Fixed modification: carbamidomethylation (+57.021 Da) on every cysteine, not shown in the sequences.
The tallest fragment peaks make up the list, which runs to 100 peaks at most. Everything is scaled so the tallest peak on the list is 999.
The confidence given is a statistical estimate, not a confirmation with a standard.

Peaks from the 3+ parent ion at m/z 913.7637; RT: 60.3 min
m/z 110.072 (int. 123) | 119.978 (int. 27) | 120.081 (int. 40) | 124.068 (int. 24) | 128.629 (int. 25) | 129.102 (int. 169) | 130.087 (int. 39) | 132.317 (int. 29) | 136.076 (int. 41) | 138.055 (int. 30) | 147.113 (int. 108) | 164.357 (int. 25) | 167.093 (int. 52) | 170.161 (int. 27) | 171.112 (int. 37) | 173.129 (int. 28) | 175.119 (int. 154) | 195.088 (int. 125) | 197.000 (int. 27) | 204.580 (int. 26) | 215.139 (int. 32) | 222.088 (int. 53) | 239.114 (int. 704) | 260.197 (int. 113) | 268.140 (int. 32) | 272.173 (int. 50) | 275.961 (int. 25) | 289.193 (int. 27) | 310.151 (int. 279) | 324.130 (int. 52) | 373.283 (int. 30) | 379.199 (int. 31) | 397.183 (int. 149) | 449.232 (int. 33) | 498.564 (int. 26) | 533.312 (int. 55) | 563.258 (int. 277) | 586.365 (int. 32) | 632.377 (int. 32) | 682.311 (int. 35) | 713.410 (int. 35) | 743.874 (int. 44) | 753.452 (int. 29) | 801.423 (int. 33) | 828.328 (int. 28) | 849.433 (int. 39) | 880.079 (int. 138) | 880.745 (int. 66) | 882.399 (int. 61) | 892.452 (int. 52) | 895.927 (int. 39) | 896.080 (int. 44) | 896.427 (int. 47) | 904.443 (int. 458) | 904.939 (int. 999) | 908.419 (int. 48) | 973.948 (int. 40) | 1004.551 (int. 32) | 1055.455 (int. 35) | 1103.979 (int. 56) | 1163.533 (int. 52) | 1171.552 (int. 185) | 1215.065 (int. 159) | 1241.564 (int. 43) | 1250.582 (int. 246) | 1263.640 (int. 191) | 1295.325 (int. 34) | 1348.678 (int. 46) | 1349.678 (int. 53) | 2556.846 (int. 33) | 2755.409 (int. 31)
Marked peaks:
110.07 → Imm-H
129.10 → y1-H2O
130.09 → y1-NH3
136.08 → Imm-Y
147.11 → y1
239.11 → b2
260.20 → y2
310.15 → b3
373.28 → y3
397.18 → b4
533.31 → y4
632.38 → y5
1004.55 → y9
1171.55 → y20²⁺
1215.07 → y21²⁺
1250.58 → y22²⁺
1348.68 → y12
1349.68 → y12 M+1
Putative peptide: THASPADLCHYHSQESDGLVCLLK via the M+1 peak (0.90)
Modifications: only the fixed ones | Elemental formula: C116H180N34O39S2 | Calculated monoisotopic mass: 2737.2588 Da | Cleavages seen: 10 of 23 | Source protein: Tyrosine-protein kinase SYK (SYK, P43405) | Species: Homo sapiens | Measured neutral mass: 2738.269 Da (M+1 peak) | Residues the ladder does not order: T1-H2, P5-H12, S13-E15, S16-L19

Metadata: Organism of origin: Homo sapiens. Experimental condition: material: kidney tissue; method: LC-MS/MS, Q Exactive HF. Peptides were produced with trypsin as the protease. Which fragmentation method? HCD.